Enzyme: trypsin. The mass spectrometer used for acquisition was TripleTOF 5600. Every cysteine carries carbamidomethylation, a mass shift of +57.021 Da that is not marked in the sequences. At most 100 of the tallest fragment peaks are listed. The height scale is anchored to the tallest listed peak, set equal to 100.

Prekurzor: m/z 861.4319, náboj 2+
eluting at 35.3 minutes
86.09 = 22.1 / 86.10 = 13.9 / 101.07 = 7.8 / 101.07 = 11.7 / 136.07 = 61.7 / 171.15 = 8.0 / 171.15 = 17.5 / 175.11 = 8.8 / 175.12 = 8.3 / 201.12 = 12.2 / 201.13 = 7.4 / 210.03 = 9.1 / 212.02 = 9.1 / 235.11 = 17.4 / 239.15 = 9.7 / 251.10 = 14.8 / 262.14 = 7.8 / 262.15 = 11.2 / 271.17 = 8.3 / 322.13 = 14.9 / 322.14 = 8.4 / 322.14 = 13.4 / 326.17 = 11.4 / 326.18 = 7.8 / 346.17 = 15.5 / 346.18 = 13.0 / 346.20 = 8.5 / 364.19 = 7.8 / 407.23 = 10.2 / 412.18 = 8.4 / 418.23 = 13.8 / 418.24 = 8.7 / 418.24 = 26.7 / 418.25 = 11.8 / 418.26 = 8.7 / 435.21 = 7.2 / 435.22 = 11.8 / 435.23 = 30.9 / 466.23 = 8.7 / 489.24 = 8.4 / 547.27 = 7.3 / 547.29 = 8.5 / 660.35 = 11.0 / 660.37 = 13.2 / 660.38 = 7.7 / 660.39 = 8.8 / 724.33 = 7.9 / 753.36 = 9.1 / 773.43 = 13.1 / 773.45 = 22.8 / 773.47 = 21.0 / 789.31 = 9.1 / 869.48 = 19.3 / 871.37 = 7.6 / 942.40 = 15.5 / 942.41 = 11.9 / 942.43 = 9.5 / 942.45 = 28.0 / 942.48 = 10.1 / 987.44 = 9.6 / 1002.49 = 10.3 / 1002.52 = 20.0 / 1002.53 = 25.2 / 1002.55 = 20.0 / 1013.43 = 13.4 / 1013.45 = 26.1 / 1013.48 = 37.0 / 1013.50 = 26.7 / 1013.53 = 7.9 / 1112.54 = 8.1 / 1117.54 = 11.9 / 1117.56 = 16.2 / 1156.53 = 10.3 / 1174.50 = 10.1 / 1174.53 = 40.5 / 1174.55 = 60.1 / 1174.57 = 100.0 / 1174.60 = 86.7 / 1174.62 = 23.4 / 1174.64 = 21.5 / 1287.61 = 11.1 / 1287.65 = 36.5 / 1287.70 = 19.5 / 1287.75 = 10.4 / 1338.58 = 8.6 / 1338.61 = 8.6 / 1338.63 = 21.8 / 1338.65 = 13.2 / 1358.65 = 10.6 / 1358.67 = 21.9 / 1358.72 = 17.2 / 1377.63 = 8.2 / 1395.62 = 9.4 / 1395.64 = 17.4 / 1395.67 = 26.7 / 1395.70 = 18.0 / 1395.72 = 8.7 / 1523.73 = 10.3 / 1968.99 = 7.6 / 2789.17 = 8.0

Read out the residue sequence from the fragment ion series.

Taking the precursor at m/z 861.4319 with its charge of 2+, we get a neutral mass of 1720.849 Da.

The y ions, taken from the C-terminus, build up from water plus a proton (19.018):
y1 175.12: +156.10 = R
y2 262.15: +87.03 = S
y(n) 418.24: +156.09 = a gap consistent with R, or G + V
y(n) 547.29: +129.05 = E
y(n) 660.37: +113.08 = L/I
y(n) 773.45: +113.08 = L/I
y(n) 1002.52: +229.07 = a gap consistent with D + N
y(n) 1117.54: +115.02 = D
y(n) 1174.57: +57.03 = G
y(n) 1287.65: +113.08 = L/I
y(n) 1358.67: +71.02 = A
Going from the last y ion to the whole peptide (MH+): 363.19 = an open gap

Stepping through the b ions from the N-terminus, beginning from a proton (1.007):
b2 201.12: +200.11 = a gap consistent with L/I + S, or T + V
b3 364.19: +163.07 = Y
b4 435.22: +71.03 = A

The steps fix [200.11 Da]YALGD[229.07 Da]LLE[156.09 Da]SR, where a mass stands for residues that they leave open. Leu and Ile weigh the same, so both are written L.

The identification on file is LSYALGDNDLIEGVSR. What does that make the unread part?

200.11 Da is LS, whose residues add up to 200.116.
229.07 Da is ND, whose residues add up to 229.070.
156.09 Da is GV, whose residues add up to 156.090.
The whole peptide comes to 1720.863 Da, against 1720.849 measured.

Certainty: highly likely, 90%
Fragment matches: 175.12 y1; 262.15 y2; 418.24 y4; 547.29 y5; 660.37 y6; 773.45 y7; 1002.52 y9; 1117.54 y10; 1174.57 y11; 1287.65 y12; 1358.67 y13; 201.12 b2; 364.19 b3; 435.22 b4; 1287.61 b12-NH3; 322.14 int. SYA; 86.09 Imm-L/I; 136.07 Imm-Y
Another precursor seems to contribute: VVQGPEVAAFEEGFSR [z=2] - 942.43 y8; 1112.54 y10; 1338.63 y12; 1395.64 y13